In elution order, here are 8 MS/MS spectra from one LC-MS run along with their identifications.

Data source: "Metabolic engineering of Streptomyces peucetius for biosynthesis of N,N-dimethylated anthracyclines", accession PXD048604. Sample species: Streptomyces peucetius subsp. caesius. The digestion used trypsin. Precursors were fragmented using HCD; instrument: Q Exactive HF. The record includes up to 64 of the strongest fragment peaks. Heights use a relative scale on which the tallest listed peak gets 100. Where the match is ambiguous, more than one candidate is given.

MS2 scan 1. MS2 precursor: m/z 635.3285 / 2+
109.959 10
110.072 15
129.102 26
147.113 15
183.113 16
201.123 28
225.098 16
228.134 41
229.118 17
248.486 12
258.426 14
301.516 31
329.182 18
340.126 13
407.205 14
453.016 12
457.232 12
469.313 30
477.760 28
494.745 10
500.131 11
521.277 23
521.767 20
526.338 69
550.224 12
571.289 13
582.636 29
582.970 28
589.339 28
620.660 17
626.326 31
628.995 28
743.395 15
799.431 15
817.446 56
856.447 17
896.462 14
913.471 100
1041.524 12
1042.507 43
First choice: AGVEGGGTDGPPKK (prob. 99%)
Explained peaks: 147.113 -> y(1), 469.313 -> y(4), 526.338 -> y(5), 799.431 -> y(8), 856.447 -> y(9), 913.471 -> y(10), 457.232 -> y(10)++, 1042.507 -> y(11), 521.767 -> y(11)++, 571.289 -> y(12)++, 228.134 -> b(3), 129.102 -> y(1)-H2O, 896.462 -> y(10)-NH3, 626.326 -> precursor-H2O++, 201.123 -> int. VE-CO, 229.118 -> int. VE

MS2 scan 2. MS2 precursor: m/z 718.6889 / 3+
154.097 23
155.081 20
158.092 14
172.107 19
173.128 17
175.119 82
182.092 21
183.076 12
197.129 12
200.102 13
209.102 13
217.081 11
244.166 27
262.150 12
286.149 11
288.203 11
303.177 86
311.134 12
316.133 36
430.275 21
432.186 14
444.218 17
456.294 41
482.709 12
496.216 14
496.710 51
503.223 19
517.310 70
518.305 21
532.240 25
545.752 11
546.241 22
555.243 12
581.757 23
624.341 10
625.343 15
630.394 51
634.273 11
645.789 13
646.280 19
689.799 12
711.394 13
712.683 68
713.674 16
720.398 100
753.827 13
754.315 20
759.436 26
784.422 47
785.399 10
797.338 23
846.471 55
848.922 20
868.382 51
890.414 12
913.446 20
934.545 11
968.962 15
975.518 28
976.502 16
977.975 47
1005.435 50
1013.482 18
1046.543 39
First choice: QAEEEHREVAESELSAALR (prob. 99%)
Explained peaks: 175.119 -> y(1), 288.203 -> y(2), 430.275 -> y(4), 517.310 -> y(5), 630.394 -> y(6), 759.436 -> y(7), 846.471 -> y(8), 975.518 -> y(9), 1046.543 -> y(10), 784.422 -> y(14)++, 848.922 -> y(15)++, 913.446 -> y(16)++, 977.975 -> y(17)++, 1013.482 -> y(18)++, 200.102 -> b(2), 158.092 -> y(1)-NH3, 968.962 -> y(17)-H2O++, 182.092 -> b(2)-H2O, 183.076 -> b(2)-NH3, 311.134 -> b(3)-H2O, 432.186 -> b(7)-NH3++, 496.216 -> b(8)-H2O++, 496.710 -> b(8)-NH3++, 545.752 -> b(9)-H2O++, 546.241 -> b(9)-NH3++, 581.757 -> b(10)-NH3++, 645.789 -> b(11)-H2O++, 646.280 -> b(11)-NH3++, 689.799 -> b(12)-NH3++, 753.827 -> b(13)-H2O++, 754.315 -> b(13)-NH3++, 172.107 -> a(2), 712.683 -> precursor-H2O+++, 217.081 -> int. ES, 286.149 -> int. RE

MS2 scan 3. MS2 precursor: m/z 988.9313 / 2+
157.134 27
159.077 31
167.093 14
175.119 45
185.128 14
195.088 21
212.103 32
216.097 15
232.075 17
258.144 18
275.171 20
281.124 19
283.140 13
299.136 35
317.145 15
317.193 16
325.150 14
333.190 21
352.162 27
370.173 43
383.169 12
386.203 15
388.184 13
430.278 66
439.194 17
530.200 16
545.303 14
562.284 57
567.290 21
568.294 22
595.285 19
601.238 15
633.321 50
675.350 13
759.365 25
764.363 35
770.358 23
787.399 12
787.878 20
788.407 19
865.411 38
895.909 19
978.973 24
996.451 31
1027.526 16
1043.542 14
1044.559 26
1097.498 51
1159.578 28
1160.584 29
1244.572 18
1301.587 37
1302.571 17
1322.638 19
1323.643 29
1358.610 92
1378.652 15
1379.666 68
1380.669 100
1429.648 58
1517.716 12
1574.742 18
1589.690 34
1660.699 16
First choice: SAGTAC[Carbamidomethyl]AGGFTMTMAGTEQK (prob. 99%)
Explained peaks: 275.171 -> y(2), 562.284 -> y(5), 633.321 -> y(6), 764.363 -> y(7), 865.411 -> y(8), 996.451 -> y(9), 1097.498 -> y(10), 1244.572 -> y(11), 1301.587 -> y(12), 1358.610 -> y(13), 1429.648 -> y(14), 1589.690 -> y(15), 1660.699 -> y(16), 159.077 -> b(2), 216.097 -> b(3), 317.145 -> b(4), 388.184 -> b(5), 258.144 -> y(2)-NH3, 386.203 -> y(3)-H2O, 299.136 -> b(4)-H2O, 370.173 -> b(5)-H2O, 530.200 -> b(6)-H2O, 601.238 -> b(7)-H2O, 232.075 -> int. AC[Carbamidomethyl]

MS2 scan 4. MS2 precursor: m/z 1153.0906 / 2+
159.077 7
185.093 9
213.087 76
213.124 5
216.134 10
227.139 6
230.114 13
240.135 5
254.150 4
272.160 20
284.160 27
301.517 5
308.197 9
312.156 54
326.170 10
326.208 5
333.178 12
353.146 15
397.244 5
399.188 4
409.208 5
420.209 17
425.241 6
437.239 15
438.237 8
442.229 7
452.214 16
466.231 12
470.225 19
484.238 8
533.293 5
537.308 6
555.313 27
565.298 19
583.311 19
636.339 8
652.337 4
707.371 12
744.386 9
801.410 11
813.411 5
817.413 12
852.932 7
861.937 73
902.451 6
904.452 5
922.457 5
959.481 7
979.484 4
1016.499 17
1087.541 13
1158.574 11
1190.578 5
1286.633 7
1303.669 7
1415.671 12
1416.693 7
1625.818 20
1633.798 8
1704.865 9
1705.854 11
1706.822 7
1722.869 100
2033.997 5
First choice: SALPDVPPIEQAAGGTGPNLSKDA (prob. 99%)
Explained peaks: 333.178 -> y(3), 420.209 -> y(4), 533.293 -> y(5), 744.386 -> y(7), 801.410 -> y(8), 902.451 -> y(9), 959.481 -> y(10), 1016.499 -> y(11), 1087.541 -> y(12), 1158.574 -> y(13), 1286.633 -> y(14), 1415.671 -> y(15), 1625.818 -> y(17), 813.411 -> y(17)++, 1722.869 -> y(18), 861.937 -> y(18)++, 2033.997 -> y(21), 159.077 -> b(2), 272.160 -> b(3), 484.238 -> b(5), 583.311 -> b(6), 1704.865 -> y(18)-H2O, 1705.854 -> y(18)-NH3, 852.932 -> y(18)-H2O++, 254.150 -> b(3)-H2O, 466.231 -> b(5)-H2O, 565.298 -> b(6)-H2O, 555.313 -> a(6), 185.093 -> int. PD-CO, 213.087 -> int. PD, 216.134 -> int. SK, 308.197 -> int. PPI, 312.156 -> int. PDV, 326.170 -> int. LPD, 409.208 -> int. PDVP, 425.241 -> int. LPDV, 437.239 -> int. PPIE, 442.229 -> int. IEQA, 636.339 -> int. PPIEQA

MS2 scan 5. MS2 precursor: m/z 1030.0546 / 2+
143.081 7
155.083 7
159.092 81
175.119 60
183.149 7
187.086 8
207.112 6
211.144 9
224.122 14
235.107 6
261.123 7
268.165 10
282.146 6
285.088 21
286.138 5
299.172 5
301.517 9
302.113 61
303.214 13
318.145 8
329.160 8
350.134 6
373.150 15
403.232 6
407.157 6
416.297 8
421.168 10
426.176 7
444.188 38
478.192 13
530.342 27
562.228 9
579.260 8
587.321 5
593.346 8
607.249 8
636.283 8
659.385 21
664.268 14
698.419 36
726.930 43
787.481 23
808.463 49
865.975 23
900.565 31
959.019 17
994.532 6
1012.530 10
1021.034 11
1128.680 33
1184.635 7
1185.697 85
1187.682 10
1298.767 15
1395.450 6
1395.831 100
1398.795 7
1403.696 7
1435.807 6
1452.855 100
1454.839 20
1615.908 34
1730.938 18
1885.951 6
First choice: AAWDYGPLGVELKENIKR (prob. 99%)
Explained peaks: 175.119 -> y(1), 303.214 -> y(2), 416.297 -> y(3), 530.342 -> y(4), 659.385 -> y(5), 787.481 -> y(6), 900.565 -> y(7), 1128.680 -> y(9), 1185.697 -> y(10), 593.346 -> y(10)++, 1298.767 -> y(11), 1395.831 -> y(12), 698.419 -> y(12)++, 1452.855 -> y(13), 726.930 -> y(13)++, 1615.908 -> y(14), 808.463 -> y(14)++, 1730.938 -> y(15), 865.975 -> y(15)++, 959.019 -> y(16)++, 994.532 -> y(17)++, 143.081 -> b(2), 329.160 -> b(3), 444.188 -> b(4), 607.249 -> b(5), 664.268 -> b(6), 426.176 -> b(4)-H2O, 579.260 -> a(5), 1021.034 -> precursor-H2O++, 183.149 -> int. PL-CO, 211.144 -> int. PL, 268.165 -> int. GPL, 286.138 -> int. GVE, 302.113 -> int. WD, 318.145 -> int. YGP, 373.150 -> int. AWD, 159.092 -> imm. W

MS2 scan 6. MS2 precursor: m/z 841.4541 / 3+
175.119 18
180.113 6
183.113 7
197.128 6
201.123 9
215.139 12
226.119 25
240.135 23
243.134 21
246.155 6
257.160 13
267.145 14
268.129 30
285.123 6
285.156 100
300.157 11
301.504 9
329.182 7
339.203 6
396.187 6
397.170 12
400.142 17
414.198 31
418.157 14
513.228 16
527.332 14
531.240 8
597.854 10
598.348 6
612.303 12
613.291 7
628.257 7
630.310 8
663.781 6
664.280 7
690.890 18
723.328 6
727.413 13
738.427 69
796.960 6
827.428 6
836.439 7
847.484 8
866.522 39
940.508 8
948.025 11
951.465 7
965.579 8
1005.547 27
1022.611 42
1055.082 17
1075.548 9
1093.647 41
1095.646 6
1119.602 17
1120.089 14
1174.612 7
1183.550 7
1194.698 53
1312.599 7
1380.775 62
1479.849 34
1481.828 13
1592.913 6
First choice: NGLEVDSNTIVWTAGVKPNPALAR (prob. 99%)
Explained peaks: 175.119 -> y(1), 246.155 -> y(2), 527.332 -> y(5), 738.427 -> y(7), 866.522 -> y(8), 965.579 -> y(9), 1022.611 -> y(10), 1093.647 -> y(11), 1194.698 -> y(12), 597.854 -> y(12)++, 1380.775 -> y(13), 690.890 -> y(13)++, 1479.849 -> y(14), 1592.913 -> y(15), 796.960 -> y(15)++, 847.484 -> y(16)++, 948.025 -> y(18)++, 1005.547 -> y(19)++, 1055.082 -> y(20)++, 1119.602 -> y(21)++, 285.156 -> b(3), 414.198 -> b(4), 1174.612 -> b(23)++, 267.145 -> b(3)-H2O, 268.129 -> b(3)-NH3, 396.187 -> b(4)-H2O, 397.170 -> b(4)-NH3, 257.160 -> a(3), 197.128 -> int. TI-H2O, 215.139 -> int. TI, 243.134 -> int. LE, 300.157 -> int. GLE, 329.182 -> int. NTI, 418.157 -> int. DSNT

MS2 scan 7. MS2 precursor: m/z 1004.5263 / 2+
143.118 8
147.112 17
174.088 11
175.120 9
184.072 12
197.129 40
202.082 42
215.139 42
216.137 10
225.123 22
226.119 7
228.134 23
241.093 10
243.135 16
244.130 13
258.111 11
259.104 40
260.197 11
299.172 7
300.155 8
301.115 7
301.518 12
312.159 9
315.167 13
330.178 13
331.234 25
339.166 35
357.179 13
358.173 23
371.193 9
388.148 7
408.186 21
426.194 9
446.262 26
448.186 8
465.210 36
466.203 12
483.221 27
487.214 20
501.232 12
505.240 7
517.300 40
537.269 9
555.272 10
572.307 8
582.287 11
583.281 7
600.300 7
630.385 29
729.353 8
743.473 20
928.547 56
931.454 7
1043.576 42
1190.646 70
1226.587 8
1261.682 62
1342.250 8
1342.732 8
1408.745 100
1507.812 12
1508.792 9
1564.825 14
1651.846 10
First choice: EINSGVFAFDGQLLADALK (prob. 99%)
Explained peaks: 147.112 -> y(1), 260.197 -> y(2), 331.234 -> y(3), 446.262 -> y(4), 517.300 -> y(5), 630.385 -> y(6), 743.473 -> y(7), 928.547 -> y(9), 1043.576 -> y(10), 1190.646 -> y(11), 1261.682 -> y(12), 1408.745 -> y(13), 1507.812 -> y(14), 1564.825 -> y(15), 1651.846 -> y(16), 243.135 -> b(2), 357.179 -> b(3), 501.232 -> b(5), 600.300 -> b(6), 225.123 -> b(2)-H2O, 339.166 -> b(3)-H2O, 426.194 -> b(4)-H2O, 483.221 -> b(5)-H2O, 582.287 -> b(6)-H2O, 583.281 -> b(6)-NH3, 729.353 -> b(7)-H2O, 215.139 -> a(2), 572.307 -> a(6), 174.088 -> int. NS-CO, 184.072 -> int. NS-H2O, 202.082 -> int. NS, 226.119 -> int. SGV-H2O, 228.134 -> int. IN, 241.093 -> int. NSG-H2O, 244.130 -> int. SGV, 258.111 -> int. ADA, 259.104 -> int. NSG, 299.172 -> int. GQL, 300.155 -> int. LAD, 301.115 -> int. DGQ, 315.167 -> int. INS, 358.173 -> int. NSGV, 371.193 -> int. LADA, 448.186 -> int. FDGQ

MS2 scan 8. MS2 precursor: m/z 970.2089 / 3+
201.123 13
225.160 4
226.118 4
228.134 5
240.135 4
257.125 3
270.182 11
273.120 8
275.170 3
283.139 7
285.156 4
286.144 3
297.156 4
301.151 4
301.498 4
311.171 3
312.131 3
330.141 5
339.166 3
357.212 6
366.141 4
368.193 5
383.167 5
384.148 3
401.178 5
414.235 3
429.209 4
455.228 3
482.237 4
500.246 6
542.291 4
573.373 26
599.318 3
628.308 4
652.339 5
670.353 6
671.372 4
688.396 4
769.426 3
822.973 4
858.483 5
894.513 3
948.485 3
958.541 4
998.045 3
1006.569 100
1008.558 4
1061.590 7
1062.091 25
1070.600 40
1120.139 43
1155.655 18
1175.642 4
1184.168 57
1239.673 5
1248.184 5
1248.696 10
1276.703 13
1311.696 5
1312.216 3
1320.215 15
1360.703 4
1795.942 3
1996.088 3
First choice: GVISGQGAVQPQAAGLLEQIFRDTVVVR (prob. 90%)
Explained peaks: 573.373 -> y(5), 688.396 -> y(6), 822.973 -> y(14)++, 858.483 -> y(15)++, 1006.569 -> y(18)++, 1070.600 -> y(19)++, 1120.139 -> y(20)++, 1155.655 -> y(21)++, 1184.168 -> y(22)++, 1248.184 -> y(23)++, 1276.703 -> y(24)++, 1320.215 -> y(25)++, 270.182 -> b(3), 357.212 -> b(4), 414.235 -> b(5), 542.291 -> b(6), 599.318 -> b(7), 670.353 -> b(8), 769.426 -> b(9), 671.372 -> y(6)-NH3, 998.045 -> y(18)-NH3++, 1061.590 -> y(19)-H2O++, 1062.091 -> y(19)-NH3++, 1175.642 -> y(22)-NH3++, 1239.673 -> y(23)-NH3++, 1311.696 -> y(25)-NH3++, 652.339 -> b(8)-H2O, 201.123 -> int. IS, 226.118 -> int. QP, 228.134 -> int. VQ, 257.125 -> int. QGA, 273.120 -> int. SGQ, 297.156 -> int. PQA, 330.141 -> int. SGQG, 368.193 -> int. PQAA, 1248.696 -> y(23)++ M+1